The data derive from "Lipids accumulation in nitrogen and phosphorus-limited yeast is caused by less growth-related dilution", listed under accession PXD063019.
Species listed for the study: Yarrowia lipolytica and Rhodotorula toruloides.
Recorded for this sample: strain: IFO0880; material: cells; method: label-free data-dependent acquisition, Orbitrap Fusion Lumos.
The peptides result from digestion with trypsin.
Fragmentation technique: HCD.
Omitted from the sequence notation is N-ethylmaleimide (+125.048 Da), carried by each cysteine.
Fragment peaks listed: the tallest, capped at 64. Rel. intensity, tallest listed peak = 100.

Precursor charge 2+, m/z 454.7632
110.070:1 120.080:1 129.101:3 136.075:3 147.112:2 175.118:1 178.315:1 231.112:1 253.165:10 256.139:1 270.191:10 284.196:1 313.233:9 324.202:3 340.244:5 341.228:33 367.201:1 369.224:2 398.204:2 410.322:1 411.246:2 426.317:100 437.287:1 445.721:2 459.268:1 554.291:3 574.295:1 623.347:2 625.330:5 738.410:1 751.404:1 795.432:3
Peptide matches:
  LGLAVGPN[-17.0265]GK | 40%
Measured neutral mass: 907.512 Da
Identified fragments:
y_1 147.112
y_4 398.204
y_6 554.291
y_7 625.330
y_8 738.410
y_9 795.432
b_3 284.196
y_1-H2O 129.101